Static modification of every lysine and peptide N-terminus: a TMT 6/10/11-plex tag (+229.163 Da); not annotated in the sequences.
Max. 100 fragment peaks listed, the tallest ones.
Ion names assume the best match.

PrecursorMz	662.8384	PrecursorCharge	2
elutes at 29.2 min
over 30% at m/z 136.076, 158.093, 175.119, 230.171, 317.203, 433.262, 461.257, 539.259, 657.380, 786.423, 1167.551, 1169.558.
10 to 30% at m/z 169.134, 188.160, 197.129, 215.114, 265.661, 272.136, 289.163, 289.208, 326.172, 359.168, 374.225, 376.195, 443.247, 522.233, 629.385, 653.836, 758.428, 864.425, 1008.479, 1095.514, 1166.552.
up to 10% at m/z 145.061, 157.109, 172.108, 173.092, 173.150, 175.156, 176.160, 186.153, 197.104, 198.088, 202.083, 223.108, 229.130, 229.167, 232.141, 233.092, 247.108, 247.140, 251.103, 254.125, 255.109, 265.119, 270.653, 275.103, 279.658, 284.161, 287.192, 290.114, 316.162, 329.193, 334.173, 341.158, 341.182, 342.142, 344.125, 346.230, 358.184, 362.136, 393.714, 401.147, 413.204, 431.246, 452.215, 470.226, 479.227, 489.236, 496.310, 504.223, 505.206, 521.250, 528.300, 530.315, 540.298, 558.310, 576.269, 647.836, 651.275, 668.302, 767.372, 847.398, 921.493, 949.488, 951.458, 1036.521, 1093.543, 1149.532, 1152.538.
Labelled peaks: 230.17 [tag ion] | 461.26 [b3] | 539.26 [y5] | 786.42 [b6] | 175.12 [y1] | 136.08 [Y immonium] | 158.09 [y1-NH3] | 657.38 [b5] | 433.26 [a3] | 317.20 [b1] | 864.43 [y8] | 326.17 [internal-PVE] | 272.14 [y3-NH3] | 374.23 [b2] | 289.21 [a1] | 169.13 [internal-PV-CO] | 629.39 [a5] | 359.17 [y4-NH3] | 443.25 [b3-H2O] | 215.11 [y2-NH3] | 376.20 [y4] | 653.84 [precursor-H2O^2] | 289.16 [y3] | 758.43 [a6] | 1008.48 [y10] | 522.23 [y5-NH3] | 197.13 [internal-PV] | 668.30 [y6] | 949.49 [b7] | 232.14 [y2] | 489.24 [internal-PVEY] | 346.23 [a2] | 951.46 [y9] | 921.49 [a7] | 847.40 [y8-NH3] | 1036.52 [b8] | 202.08 [internal-SGG] | 413.20 [internal-SPVE] | 767.37 [y7] | 223.11 [internal-YS-CO] | 251.10 [internal-YS] | 157.11 [y1-H2O] | 145.06 [internal-GS] | 576.27 [internal-PVEYS] | 521.25 [y5-H2O] | 540.30 [b4-H2O] | 358.18 [y4-H2O] | 651.28 [y6-NH3] | 558.31 [b4] | 530.32 [a4] | 284.16 [internal-SPV] | 1093.54 [b9] | 341.18 [internal-GSPV] | 233.09 [internal-YS-H2O]
Sequences that fit: {"SGSPVEYSGGR": 0.99}
Modifications: only the fixed ones | Error: +0.0 ppm | Share of listed intensity explained: 77% | Bonds covered: 10 of 10 | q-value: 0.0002 | Protein match: Protein disulfide-isomerase (Pdi, P54399) | Position in protein: 110-120 | Observed mass: 1323.662 Da

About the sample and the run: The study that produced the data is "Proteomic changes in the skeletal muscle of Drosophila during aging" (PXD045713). Sample source (organism): Drosophila melanogaster. The sample: run type: fraction series; strain: w1118; material: thorax (skeletal muscle), male; mixed conditions: age 1 week and 8 weeks; fraction: 5. The proteins underwent trypsin digestion. Instrument: Orbitrap Fusion; fragmentation: HCD.